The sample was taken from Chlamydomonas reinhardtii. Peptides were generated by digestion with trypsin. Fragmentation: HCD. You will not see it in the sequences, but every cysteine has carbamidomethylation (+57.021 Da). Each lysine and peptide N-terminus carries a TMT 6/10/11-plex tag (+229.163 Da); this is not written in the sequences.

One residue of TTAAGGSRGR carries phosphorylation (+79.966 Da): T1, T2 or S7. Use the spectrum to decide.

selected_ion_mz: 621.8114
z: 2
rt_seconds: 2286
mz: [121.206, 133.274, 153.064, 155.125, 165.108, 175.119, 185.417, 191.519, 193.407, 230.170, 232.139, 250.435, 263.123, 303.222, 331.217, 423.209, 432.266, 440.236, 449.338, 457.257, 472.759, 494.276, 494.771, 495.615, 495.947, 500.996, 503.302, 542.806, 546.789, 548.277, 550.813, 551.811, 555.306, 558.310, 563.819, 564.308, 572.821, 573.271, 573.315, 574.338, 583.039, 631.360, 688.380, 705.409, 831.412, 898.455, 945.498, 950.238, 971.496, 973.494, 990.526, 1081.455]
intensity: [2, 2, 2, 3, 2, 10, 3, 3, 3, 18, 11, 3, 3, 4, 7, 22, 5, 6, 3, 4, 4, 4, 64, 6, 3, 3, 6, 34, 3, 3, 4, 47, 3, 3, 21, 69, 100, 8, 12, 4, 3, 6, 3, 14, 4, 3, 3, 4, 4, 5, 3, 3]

The modification is on S7: TTAAGGS[Phospho]RGR. With the modification on S7 there is a fit to b2 at 432.266, b3 at 503.302 and b5 at 631.360; with it on T2 there is not. The signal assigned to b1 at 331.217, b3 at 503.302 and b5 at 631.360 is compatible with S7 and not with T1.

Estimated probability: 0.99
Fragment annotation:
y1	175.12
intact tag	230.17
y2	232.14
a1	303.22
b1	331.22
b2	432.27
y4-H3PO4	457.26
b3	503.30
precursor-H3PO4^2	572.82
b4	574.34
b5	631.36
b6	688.38